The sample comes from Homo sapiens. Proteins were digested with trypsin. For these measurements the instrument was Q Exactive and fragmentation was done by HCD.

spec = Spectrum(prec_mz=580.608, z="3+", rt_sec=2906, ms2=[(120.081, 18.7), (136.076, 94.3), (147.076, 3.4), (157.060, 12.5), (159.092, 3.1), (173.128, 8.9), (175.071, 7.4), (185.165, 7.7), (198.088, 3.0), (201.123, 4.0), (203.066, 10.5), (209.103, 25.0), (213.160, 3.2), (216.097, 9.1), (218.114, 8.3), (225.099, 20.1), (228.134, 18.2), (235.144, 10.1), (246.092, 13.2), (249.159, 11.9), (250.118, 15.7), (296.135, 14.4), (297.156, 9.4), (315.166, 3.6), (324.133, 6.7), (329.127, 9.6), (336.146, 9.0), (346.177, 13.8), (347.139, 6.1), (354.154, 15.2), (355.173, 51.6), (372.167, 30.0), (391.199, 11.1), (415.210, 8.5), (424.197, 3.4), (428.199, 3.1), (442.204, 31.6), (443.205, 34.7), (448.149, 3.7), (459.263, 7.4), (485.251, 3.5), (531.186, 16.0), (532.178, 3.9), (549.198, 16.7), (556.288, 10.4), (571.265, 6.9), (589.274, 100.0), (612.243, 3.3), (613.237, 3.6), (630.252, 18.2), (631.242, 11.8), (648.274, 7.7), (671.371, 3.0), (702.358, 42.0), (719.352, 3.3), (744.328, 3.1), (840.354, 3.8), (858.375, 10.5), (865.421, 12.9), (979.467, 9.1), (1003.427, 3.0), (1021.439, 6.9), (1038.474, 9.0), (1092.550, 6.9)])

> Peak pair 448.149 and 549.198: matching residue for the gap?
Gap 101.049: threonine (T), residue mass 101.048.

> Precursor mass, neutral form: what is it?
1738.802 Da; that is (m/z − 1.00728) times 3.

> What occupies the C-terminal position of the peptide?
Residue: glutamine (Q).

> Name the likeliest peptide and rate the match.
SDMNTVLNYIFSHAQ
Probability correct: 99%
Runners-up: none

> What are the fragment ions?
120.081,imm F
136.076,imm Y
147.076,y1
173.128,int. TV-28
175.071,a2
185.165,int. VL-28
198.088,int. NT-18
201.123,int. TV
203.066,b2
209.103,int. HA
213.160,int. VL
216.097,int. NT
218.114,y2
225.099,int. SH
228.134,int. LN
246.092,int. MN
296.135,int. SHA
297.156,int. NTV-18
315.166,int. NTV
329.127,int. MNT-18
347.139,int. MNT
354.154,int. FSH-18
355.173,y3
372.167,int. FSH
391.199,int. LNY
424.197,y4-18
442.204,y4
443.205,int. FSHA
448.149,b4
485.251,int. IFSH
531.186,b5-18
532.178,b5-17
549.198,b5
571.265,y5-18
589.274,y5
630.252,b6-18
631.242,b6-17
648.274,b6
702.358,y6
744.328,b7-17
858.375,b8-17
865.421,y7
979.467,y8
1021.439,b9-17
1092.550,y9

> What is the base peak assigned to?
m/z 589.274 is labelled y5, which refers to the last 5 residues (FSHAQ), charge 1+.